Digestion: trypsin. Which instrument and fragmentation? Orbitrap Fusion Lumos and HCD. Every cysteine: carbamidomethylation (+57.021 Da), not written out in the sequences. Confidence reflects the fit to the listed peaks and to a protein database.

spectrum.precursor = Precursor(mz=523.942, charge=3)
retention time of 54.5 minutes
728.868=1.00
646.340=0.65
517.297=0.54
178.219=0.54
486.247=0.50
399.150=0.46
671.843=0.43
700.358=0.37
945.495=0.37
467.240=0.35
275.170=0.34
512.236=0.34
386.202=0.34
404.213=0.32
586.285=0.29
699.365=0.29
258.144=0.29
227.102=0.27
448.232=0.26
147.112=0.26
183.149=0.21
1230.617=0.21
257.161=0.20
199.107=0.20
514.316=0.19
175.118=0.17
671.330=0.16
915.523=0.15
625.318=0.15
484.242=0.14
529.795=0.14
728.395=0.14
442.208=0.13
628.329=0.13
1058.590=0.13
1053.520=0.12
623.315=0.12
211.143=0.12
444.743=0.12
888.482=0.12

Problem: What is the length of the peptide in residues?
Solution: Residues: 13.

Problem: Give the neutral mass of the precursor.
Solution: The expression (m/z − 1.00728) × 3 evaluates to 1568.804 Da.

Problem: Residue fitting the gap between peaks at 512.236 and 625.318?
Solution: Gap 113.082: leucine or isoleucine (L/I), residue mass 113.084.

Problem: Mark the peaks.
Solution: 147.112 [y1] | 275.170 [y2] | 404.213 [y3] | 517.297 [y4] | 646.340 [y5] | 888.482 [y6] | 444.743 [y6(2+)] | 945.495 [y7] | 1058.590 [y8] | 529.795 [y8(2+)] | 1230.617 [y10] | 728.868 [y12(2+)] | 486.247 [y12(3+)] | 211.143 [b2] | 512.236 [b5] | 625.318 [b6] | 1053.520 [b9] | 257.161 [y2-H2O] | 258.144 [y2-NH3] | 386.202 [y3-H2O] | 628.329 [y5-H2O] | 671.330 [y11-H2O(2+)] | 183.149 [a2] | 484.242 [a5] | 199.107 [PE-CO internal] | 227.102 [PE internal] | 399.150 [PEGD internal]

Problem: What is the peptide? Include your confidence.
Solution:
1) LPEGDLGK(gg)EIEQK [high]